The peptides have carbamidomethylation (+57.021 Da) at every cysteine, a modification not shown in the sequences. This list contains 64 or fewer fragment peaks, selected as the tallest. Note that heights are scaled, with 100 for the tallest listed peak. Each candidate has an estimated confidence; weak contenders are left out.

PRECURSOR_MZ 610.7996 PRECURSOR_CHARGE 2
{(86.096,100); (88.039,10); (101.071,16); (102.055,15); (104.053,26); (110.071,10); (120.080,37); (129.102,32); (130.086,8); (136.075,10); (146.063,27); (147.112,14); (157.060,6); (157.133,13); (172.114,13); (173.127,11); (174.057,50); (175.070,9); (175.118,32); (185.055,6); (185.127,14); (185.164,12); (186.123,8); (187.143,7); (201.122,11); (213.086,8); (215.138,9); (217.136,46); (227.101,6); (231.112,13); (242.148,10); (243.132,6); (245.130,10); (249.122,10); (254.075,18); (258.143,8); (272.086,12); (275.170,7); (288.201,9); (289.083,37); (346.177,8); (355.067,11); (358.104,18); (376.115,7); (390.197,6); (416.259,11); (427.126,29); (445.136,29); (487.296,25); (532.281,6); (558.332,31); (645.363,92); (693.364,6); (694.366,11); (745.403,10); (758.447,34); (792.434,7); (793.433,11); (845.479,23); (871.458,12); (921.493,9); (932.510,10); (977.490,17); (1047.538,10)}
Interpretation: (ac)-MDSSLSAAQIR
Confidence: 0.99
Elemental formula: C49H85N15O19S
Calculated mass: 1219.5867 Da
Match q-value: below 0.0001
Protein: Alanine--tRNA ligase (AARS, A0A671VHR4)
Position in protein: 9-19
Observed mass: 1219.585 Da
What each peak is: 175.118 y1 +R, 288.201 y2 +I, 416.259 y3 +Q, 487.296 y4 +A, 558.332 y5 +A, 645.363 y6 +S, 758.447 y7 +L, 845.479 y8 +S, 932.510 y9 +S, 1047.538 y10 +D, 174.057 b1 +(ac)-M, 289.083 b2 +D, 376.115 b3 +S, 358.104 b3-18, 445.136 b4-18, 146.063 a1, 157.060 int SS-18, 173.127 int SL-28, 175.070 int SS, 201.122 int SL, 242.148 int QI, 86.096 imm L/I, 88.039 imm D, 101.071 imm Q, 104.053 imm M

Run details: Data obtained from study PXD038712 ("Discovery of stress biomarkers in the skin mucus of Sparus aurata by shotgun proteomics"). Organism(s): Sparus aurata. Experimental condition: material: skin mucus; treatment: hypoxia. Protease for the digest: trypsin. The instrument was Q Exactive.